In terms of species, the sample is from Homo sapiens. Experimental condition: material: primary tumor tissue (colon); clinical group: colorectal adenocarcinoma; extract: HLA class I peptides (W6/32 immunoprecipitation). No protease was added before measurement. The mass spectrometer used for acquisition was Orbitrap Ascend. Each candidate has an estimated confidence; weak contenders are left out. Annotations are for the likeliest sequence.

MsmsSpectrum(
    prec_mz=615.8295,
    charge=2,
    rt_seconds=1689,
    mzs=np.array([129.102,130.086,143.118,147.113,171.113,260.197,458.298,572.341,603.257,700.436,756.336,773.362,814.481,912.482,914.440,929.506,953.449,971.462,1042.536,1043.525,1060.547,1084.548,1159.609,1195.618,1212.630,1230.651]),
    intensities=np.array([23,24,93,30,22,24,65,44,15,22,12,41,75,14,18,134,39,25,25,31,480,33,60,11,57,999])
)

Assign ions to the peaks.
129.102 y(1)-H2O; 130.086 y(1)-NH3; 143.118 a(2); 147.113 y(1); 171.113 b(2); 260.197 y(2); 458.298 y(4); 572.341 y(5); 700.436 y(6); 756.336 b(7)-NH3; 773.362 b(7); 814.481 y(7); 912.482 y(8)-NH3; 929.506 y(8); 953.449 b(9)-H2O; 971.462 b(9); 1042.536 y(9)-H2O; 1043.525 y(9)-NH3; 1060.547 y(9); 1084.548 b(10); 1159.609 y(10); 1230.651 p

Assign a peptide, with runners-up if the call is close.
AVMDNKNPTIK
Match confidence: confident
Not ruled out: none

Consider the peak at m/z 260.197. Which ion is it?
The peak at m/z 260.197 is assigned to y(2), which represents the last 2 residues (IK), charge 1+.

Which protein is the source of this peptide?
Cytoskeleton-associated protein 5 (CKAP5, Q14008), residues 403 to 413.

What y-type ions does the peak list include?
y1, y2, y4, y5, y6, y7, y8, y9 and y10.